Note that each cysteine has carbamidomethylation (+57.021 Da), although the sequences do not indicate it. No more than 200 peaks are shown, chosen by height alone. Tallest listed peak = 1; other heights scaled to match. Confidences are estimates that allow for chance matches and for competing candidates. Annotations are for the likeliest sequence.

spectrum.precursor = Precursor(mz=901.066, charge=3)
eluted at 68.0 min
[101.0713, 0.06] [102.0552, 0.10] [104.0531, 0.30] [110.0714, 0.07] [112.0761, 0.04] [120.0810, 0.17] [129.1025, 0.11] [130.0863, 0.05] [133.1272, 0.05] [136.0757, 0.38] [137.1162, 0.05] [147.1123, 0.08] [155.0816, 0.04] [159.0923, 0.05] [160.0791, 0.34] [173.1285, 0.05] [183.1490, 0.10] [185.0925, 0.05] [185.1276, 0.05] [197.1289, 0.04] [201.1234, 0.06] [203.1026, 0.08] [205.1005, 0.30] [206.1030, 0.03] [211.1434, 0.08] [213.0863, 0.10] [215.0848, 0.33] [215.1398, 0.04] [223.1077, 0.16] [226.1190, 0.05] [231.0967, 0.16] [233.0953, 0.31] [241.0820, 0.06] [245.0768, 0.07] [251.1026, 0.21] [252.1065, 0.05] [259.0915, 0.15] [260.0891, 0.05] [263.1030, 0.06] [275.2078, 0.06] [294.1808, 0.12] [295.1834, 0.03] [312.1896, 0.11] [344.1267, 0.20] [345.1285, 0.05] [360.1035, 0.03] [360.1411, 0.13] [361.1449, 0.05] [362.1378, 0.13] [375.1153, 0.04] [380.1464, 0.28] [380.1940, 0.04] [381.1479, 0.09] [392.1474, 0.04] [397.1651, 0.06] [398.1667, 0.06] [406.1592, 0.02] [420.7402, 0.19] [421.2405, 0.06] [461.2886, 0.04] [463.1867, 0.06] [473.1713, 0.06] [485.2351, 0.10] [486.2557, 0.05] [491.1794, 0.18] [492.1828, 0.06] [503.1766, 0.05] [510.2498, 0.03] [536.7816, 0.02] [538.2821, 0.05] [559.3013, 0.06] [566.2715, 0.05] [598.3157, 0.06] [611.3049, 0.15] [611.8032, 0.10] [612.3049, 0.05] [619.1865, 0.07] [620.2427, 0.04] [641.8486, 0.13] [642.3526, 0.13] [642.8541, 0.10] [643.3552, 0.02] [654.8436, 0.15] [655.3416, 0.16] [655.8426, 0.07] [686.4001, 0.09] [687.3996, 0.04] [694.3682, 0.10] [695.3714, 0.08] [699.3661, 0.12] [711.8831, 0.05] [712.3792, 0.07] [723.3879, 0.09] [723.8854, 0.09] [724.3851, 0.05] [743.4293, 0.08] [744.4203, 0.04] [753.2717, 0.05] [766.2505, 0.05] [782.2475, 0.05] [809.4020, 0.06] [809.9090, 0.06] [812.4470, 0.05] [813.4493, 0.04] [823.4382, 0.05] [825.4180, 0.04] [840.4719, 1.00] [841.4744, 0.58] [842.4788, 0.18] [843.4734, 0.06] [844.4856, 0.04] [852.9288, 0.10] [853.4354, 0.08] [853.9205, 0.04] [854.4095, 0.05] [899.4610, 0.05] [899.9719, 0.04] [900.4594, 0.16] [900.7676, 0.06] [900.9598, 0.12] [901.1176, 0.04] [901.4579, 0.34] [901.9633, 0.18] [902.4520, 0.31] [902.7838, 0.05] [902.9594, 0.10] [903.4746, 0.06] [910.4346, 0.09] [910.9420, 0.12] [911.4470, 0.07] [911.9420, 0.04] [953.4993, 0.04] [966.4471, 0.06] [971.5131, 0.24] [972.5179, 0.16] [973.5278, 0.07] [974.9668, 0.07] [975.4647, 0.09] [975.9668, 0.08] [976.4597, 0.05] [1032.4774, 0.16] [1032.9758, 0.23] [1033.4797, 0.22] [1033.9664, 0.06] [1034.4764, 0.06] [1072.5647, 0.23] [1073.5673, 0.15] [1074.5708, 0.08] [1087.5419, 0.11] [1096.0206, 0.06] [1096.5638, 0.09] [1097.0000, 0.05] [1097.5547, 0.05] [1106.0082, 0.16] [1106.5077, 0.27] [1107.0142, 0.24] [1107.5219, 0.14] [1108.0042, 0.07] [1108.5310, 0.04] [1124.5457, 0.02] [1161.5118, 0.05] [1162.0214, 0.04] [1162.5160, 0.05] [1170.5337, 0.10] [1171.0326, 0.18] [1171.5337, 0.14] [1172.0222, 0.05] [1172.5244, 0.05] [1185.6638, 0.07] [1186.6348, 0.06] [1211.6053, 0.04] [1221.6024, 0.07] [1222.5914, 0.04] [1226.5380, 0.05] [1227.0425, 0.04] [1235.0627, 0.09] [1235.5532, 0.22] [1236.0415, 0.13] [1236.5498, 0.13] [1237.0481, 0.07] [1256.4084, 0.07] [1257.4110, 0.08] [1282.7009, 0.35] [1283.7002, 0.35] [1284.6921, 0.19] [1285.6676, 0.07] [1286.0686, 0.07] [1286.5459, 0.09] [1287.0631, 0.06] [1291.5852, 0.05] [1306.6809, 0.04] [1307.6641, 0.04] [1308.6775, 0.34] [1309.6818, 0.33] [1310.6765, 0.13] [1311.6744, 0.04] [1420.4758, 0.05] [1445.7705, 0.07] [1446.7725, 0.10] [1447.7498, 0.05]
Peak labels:
- immonium Q, 101.0713
- immonium E, 102.0552
- immonium M, 104.0531
- immonium F, 120.0810
- y1-H2O+, 129.1025
- y1-NH3+, 130.0863
- immonium Y, 136.0757
- y1+, 147.1123
- int(PG), 155.0816
- immonium W, 159.0923
- int(PL-CO), 183.1490
- int(LT-H2O), 197.1289
- int(TE-CO), 203.1026
- a2+, 205.1005
- a2+ iso1, 206.1030
- int(PL), 211.1434
- int(TE-H2O), 213.0863
- b2-H2O+, 215.0848
- int(LT), 215.1398
- int(PQ), 226.1190
- int(TE), 231.0967
- b2+, 233.0953
- int(EE-H2O), 241.0820
- int(DE), 245.0768
- int(EE), 259.0915
- int(DSG), 260.0891
- int(FD), 263.1030
- y2+, 275.2078
- int(PLT-H2O), 294.1808
- int(PLT-H2O) iso1, 295.1834
- int(PLT), 312.1896
- b3-H2O+, 344.1267
- b3-H2O+ iso1, 345.1285
- int(DED), 360.1035
- int(TEE), 360.1411
- int(TEE) iso1, 361.1449
- b3+, 362.1378
- int(DSGD), 375.1153
- int(PGPQ), 380.1940
- int(EFD), 392.1474
- int(EEF), 406.1592
- y7++, 420.7402
- y7++ iso1, 421.2405
- y3+, 461.2886
- a4+, 463.1867
- b4-H2O+, 473.1713
- y8++, 486.2557
- b4+, 491.1794
- b4+ iso1, 492.1828
- y9++, 536.7816
- int(PGPQW), 566.2715
- b5-H2O+, 620.2427
- y11++, 641.8486
- y11++ iso1, 642.3526
- y11++ iso2, 642.8541
- y11++ iso3, 643.3552
- y5+, 686.4001
- y5+ iso1, 687.3996
- int(PGPQWK), 694.3682
- int(PGPQWK) iso1, 695.3714
- y12++, 723.3879
- y12++ iso1, 723.8854
- y12++ iso2, 724.3851
- y6+, 743.4293
- b6+, 753.2717
- y14++, 809.4020
- y14++ iso1, 809.9090
- y7-NH3+, 823.4382
- y7+, 840.4719
- y7+ iso1, 841.4744
- y7+ iso2, 842.4788
- y15++, 852.9288
- y15++ iso1, 853.4354
- y16++, 910.4346
- y16++ iso1, 910.9420
- y16++ iso2, 911.4470
- y16++ iso3, 911.9420
- y17-NH3++, 966.4471
- y8+, 971.5131
- y8+ iso1, 972.5179
- y8+ iso2, 973.5278
- y17++, 974.9668
- y17++ iso1, 975.4647
- y17++ iso2, 975.9668
- y18++, 1032.4774
- y18++ iso1, 1032.9758
- y18++ iso2, 1033.4797
- y9+, 1072.5647
- y9+ iso1, 1073.5673
- y9+ iso2, 1074.5708
- y19-H2O++, 1097.0000
- y19++, 1106.0082
- y19++ iso1, 1106.5077
- y19++ iso2, 1107.0142
- y19++ iso3, 1107.5219
- y20-H2O++, 1161.5118
- y20-H2O++ iso1, 1162.0214
- y20-H2O++ iso2, 1162.5160
- y20++, 1170.5337
- y20++ iso1, 1171.0326
- y20++ iso2, 1171.5337
- y10+, 1185.6638
- y21-NH3++, 1226.5380
- y21-NH3++ iso1, 1227.0425
- y21++, 1235.0627
- b11+, 1256.4084
- b11+ iso1, 1257.4110
- y11+, 1282.7009
- y11+ iso1, 1283.7002
- y12+, 1445.7705
- y12+ iso1, 1446.7725
Suggested sequence: MTEEFDEDSGDYPLTMPGPQWKK - 99%
Chemical formula: C119H173N27O41S2 | Theoretical neutral mass: 2700.1724 Da | Species: Homo sapiens | Residues the ladder does not order: M1-T2, G10-D11, P19-Q20

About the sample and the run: The analysed material came from Homo sapiens. Sample details: extract: whole proteome; method: triplex SILAC (light/medium/heavy), basic reversed-phase fractionation, Q Exactive; silac mix: light DMSO, medium lenalidomide 1 uM, heavy lenalidomide 10 uM; fraction: 01. The digestion used trypsin. Method used for fragmentation: HCD.